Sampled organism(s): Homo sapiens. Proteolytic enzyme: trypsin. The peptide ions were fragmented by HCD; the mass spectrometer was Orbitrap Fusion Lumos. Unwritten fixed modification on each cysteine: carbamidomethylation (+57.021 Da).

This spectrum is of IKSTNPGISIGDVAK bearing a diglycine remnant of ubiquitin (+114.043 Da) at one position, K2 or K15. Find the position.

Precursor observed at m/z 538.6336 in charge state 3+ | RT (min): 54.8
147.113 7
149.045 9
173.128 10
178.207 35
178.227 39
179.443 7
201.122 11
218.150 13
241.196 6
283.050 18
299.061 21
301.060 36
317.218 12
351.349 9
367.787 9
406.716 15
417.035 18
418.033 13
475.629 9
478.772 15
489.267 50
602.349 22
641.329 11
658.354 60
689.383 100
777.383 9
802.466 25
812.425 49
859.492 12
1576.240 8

The fragment evidence, y5 at 489.267, b5 at 658.354 and y7 at 689.383, agrees with K2 but not with K15. The site is K2, that is, IK(gg)STNPGISIGDVAK.

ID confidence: almost certain
Ion assignments: y1 at 147.11, y2-NH3 at 201.12, y2 at 218.15, y3 at 317.22, b7++ at 406.72, y10++ at 478.77, y5 at 489.27, y6 at 602.35, b5-NH3 at 641.33, b5 at 658.35, y7 at 689.38, y8 at 802.47, b7 at 812.43, y9 at 859.49